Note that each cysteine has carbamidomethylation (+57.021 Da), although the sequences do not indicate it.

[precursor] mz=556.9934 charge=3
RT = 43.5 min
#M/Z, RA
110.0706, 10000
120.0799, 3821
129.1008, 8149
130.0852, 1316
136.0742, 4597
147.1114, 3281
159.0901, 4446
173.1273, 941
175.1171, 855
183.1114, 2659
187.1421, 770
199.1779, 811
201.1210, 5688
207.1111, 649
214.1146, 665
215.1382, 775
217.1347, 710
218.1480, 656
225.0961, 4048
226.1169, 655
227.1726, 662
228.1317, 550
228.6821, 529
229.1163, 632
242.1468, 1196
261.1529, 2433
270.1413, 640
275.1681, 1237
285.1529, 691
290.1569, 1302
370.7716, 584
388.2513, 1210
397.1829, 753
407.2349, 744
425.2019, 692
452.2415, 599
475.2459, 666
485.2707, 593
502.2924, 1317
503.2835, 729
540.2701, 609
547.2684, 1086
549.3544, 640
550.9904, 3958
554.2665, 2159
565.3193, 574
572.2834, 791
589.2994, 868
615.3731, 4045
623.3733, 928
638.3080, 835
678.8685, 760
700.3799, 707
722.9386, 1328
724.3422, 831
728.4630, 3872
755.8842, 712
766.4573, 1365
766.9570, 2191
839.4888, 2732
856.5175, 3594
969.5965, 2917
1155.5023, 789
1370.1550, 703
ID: EDDLVKLQILNLGAK (confidence 90%)
Modified residues: none
Elemental formula: C74H129N19O24
Source protein: AP-3 complex subunit beta-1 (AP3B1, O00203)
Species: Homo sapiens
Residues the ladder does not order: E1-V5
Explained peaks:
  129.1008 y1-18
  201.1210 y2-17
  615.3731 y6
  728.4630 y7
  856.5175 y8
  147.1114 y1
  969.5965 y9
  839.4888 y8-17
  502.2924 y5
  130.0852 y1-17
  275.1681 y3
  388.2513 y4
  242.1468 int LGA
  285.1529 int NLG
  218.1480 y2
  549.3544 y10^2
  485.2707 y5-17

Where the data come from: Organism of origin: Homo sapiens. Fragment ions were generated by HCD.